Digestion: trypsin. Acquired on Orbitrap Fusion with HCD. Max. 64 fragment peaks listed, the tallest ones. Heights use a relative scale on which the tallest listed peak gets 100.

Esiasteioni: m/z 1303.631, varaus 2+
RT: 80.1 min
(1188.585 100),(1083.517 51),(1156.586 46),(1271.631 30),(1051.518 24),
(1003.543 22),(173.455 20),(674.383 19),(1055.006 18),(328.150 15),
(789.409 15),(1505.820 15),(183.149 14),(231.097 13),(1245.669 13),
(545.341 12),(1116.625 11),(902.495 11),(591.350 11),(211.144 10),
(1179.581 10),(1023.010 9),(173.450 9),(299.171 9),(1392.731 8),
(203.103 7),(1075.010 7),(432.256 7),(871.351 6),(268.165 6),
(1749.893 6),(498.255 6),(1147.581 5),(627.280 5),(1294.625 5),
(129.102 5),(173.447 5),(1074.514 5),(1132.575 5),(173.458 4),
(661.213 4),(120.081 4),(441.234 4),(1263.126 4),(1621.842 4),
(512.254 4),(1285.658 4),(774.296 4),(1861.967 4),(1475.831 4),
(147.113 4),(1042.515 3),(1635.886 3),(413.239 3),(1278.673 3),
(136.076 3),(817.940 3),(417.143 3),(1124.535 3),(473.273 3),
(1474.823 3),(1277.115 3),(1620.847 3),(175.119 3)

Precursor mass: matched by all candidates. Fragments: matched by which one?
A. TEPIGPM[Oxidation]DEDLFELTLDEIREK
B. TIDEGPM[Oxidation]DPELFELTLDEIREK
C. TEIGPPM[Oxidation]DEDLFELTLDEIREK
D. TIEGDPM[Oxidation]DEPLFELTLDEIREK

Option A, TEPIGPM[Oxidation]DEDLFELTLDEIREK. A count of matched b and y ions gives 20 for A, 13 for B, 17 for C and 11 for D.

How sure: near certain
Explained peaks:
| m/z | ion |
|---|---|
| 120.08 | imm. F |
| 129.10 | y1-H2O |
| 147.11 | y1 |
| 183.15 | int PI-CO |
| 203.10 | a2 |
| 211.14 | int PI |
| 231.10 | b2 |
| 268.17 | int PIG |
| 328.15 | b3 |
| 413.24 | a4 |
| 417.14 | int GPM[Oxidation]D |
| 432.26 | y3 |
| 441.23 | b4 |
| 498.26 | b5 |
| 512.25 | int PIGPM[Oxidation] |
| 545.34 | y4 |
| 627.28 | int PIGPM[Oxidation]D |
| 674.38 | y5 |
| 789.41 | y6 |
| 902.50 | y7 |
| 1003.54 | y8 |
| 1023.01 | y17-CH4SO^2 |
| 1051.52 | y18-CH4SO^2 |
| 1055.01 | y17^2 |
| 1074.51 | y18-H2O^2 |
| 1075.01 | y18-NH3^2 |
| 1083.52 | y18^2 |
| 1116.63 | y9 |
| 1156.59 | y20-CH4SO^2 |
| 1179.58 | y20-H2O^2 |
| 1188.59 | y20^2 |
| 1245.67 | y10 |
| 1271.63 | p-CH4SO^2 |
| 1294.63 | p-H2O^2 |
| 1392.73 | y11 |
| 1505.82 | y12 |
| 1620.85 | y13 |
| 1621.84 | y13 13C |
| 1749.89 | y14 |